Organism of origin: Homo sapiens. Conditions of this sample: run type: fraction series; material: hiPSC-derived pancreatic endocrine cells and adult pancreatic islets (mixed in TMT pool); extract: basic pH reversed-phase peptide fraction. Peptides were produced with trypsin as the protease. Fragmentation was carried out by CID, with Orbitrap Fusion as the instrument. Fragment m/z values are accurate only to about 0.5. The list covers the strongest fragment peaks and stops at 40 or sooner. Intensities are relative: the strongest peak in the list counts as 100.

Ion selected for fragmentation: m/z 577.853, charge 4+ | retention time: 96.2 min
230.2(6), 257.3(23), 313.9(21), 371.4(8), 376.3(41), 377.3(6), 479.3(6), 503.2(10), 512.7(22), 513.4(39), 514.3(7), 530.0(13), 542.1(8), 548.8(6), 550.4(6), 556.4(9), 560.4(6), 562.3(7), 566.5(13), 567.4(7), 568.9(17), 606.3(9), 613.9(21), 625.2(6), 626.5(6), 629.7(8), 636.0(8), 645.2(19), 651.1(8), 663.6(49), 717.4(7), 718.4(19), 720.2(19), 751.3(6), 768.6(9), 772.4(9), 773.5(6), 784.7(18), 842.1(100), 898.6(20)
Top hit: [TMT6plex]-LK[TMT6plex]QETPAVLEDLHK[TMT6plex] (prob. 99%)
PTMs: a TMT 6/10/11-plex tag on the N-terminus, a TMT 6/10/11-plex tag on K2 and a TMT 6/10/11-plex tag on K14
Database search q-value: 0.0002
Protein's organism: Homo sapiens
Observed mass: 2307.383 Da
Peaks accounted for:
y2++ 257.3
y3++ 313.9
y4++ 371.4
y1 376.3
y1 isotope 377.3
b4++ 479.3
y2 513.4
y2 isotope 514.3
b5++ 530.0
y7++ 542.1
b7++ 613.9
y3 626.5
b13+++ 645.2
b8++ 663.6
b9++ 720.2
b10++ 784.7
b11++ 842.1
b12++ 898.6